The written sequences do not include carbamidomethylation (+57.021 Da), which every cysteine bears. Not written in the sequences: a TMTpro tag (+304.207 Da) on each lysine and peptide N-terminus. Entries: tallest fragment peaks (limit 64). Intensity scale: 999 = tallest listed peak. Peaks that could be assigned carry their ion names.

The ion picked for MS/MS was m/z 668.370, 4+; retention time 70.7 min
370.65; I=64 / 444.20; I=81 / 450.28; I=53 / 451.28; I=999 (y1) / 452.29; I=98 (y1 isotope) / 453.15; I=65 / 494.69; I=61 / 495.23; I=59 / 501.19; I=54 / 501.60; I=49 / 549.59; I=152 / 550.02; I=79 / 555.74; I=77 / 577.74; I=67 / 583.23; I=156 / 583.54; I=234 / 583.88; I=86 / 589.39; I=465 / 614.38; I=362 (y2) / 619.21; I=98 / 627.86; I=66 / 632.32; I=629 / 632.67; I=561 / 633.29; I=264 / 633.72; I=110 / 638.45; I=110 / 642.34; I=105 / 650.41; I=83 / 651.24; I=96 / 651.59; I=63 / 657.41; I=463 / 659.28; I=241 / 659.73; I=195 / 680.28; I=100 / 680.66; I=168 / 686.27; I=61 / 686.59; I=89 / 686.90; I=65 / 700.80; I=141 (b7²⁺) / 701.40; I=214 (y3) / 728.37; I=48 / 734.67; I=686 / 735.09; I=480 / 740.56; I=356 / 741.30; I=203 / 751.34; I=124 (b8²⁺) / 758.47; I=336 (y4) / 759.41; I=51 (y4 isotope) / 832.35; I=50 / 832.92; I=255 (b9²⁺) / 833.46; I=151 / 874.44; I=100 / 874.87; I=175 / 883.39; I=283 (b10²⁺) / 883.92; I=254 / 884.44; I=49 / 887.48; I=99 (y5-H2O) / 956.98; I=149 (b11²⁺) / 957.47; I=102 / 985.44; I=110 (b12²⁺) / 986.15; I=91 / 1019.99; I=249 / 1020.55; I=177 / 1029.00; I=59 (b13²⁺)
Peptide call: LKDNTGYTYTFGSYK
Certainty: 0.99
Not ruled out: -
Formula: C105[13C]21H191N21[15N]6O35
Calculated mass: 2669.4523 Da
Matched intensity: 28%
Bond coverage: 8 of 14
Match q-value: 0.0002
Taxon: Streptomyces formicae
Observed mass: 2669.451 Da
Residues whose order the peaks leave open: L1-Y7

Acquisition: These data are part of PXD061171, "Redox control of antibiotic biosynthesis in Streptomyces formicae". The analysed material came from Streptomyces formicae. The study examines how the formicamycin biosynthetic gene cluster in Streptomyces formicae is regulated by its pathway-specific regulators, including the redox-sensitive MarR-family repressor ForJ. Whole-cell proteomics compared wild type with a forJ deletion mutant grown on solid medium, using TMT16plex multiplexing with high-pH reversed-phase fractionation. The sample: material: whole-cell biomass; medium: SFM agar; time: 5 days growth. Peptides were produced with trypsin as the protease. The peptide ions were fragmented by CID; the mass spectrometer was Orbitrap Eclipse. The fragment scans are low resolution (about ±0.5 m/z).